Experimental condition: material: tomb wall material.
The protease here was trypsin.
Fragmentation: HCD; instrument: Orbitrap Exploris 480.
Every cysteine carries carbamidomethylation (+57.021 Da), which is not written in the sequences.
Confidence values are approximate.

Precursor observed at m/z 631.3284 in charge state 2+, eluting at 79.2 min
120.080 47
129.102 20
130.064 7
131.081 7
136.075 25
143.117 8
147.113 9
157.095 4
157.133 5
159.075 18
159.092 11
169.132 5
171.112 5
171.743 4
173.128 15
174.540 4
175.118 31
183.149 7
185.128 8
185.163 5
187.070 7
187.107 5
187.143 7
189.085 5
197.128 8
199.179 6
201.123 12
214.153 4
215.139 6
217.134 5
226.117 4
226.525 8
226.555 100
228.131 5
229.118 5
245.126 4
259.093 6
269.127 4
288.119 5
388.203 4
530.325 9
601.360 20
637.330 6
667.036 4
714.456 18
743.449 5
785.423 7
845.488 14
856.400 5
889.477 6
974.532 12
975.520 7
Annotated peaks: 175.12 is y1 +R; 530.33 is y4 +LLE; 601.36 is y5 +A; 714.46 is y6 +L; 845.49 is y7 +M; 974.53 is y8 +E; 159.08 is b2 +TG; 288.12 is b3 +E; 131.08 is a2
Best candidate: TGEEMLALLER, 99%
Backbone bonds with an ion: 7 of 10
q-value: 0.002
Neutral mass: 1260.642 Da